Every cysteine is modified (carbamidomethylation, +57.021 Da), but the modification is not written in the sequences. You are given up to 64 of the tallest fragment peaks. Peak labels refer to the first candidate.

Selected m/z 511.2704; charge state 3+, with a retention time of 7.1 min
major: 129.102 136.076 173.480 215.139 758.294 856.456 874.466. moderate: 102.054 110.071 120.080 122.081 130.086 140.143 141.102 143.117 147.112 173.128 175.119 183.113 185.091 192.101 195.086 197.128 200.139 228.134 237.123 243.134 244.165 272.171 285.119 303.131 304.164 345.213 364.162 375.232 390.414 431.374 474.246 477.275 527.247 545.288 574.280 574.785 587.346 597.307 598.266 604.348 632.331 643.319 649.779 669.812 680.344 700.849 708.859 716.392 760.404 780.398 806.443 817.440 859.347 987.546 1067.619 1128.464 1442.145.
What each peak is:
y1 +K: 147.112
y2 +P: 244.165
y3 +T: 345.213
y4 +K[GG]: 587.346
y5 +E: 716.392
y6 +T: 817.440
y7 +G: 874.466
y8 +I: 987.546
b2 +LE: 243.134
y1-H2O: 129.102
y1-NH3: 130.086
y7-H2O: 856.456
y12-H2O^2: 700.849
b5-H2O: 527.247
a2: 215.139
int(STN-H2O): 285.119
int(STN): 303.131
int(TEK[GG]T): 574.280
imm. E: 102.054
ID: LESTNIGTEK[GG]TPK [99%]
Monoisotopic mass: 1530.7890 Da; Explained intensity: 41%; Bond coverage: 9 of 12; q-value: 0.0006; From protein: Solute carrier family 35 member F5 (Slc35f5, Q8R314); Location: 178-190; Residues the ladder does not order: L1-E2, S3-N5

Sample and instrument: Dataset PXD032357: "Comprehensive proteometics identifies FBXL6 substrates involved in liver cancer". The sample material stems from Mus musculus. Recorded for this sample: material: liver tissue; health: hepatocellular carcinoma. Enzymatic digestion was performed using trypsin. Instrument: Orbitrap Fusion, HCD.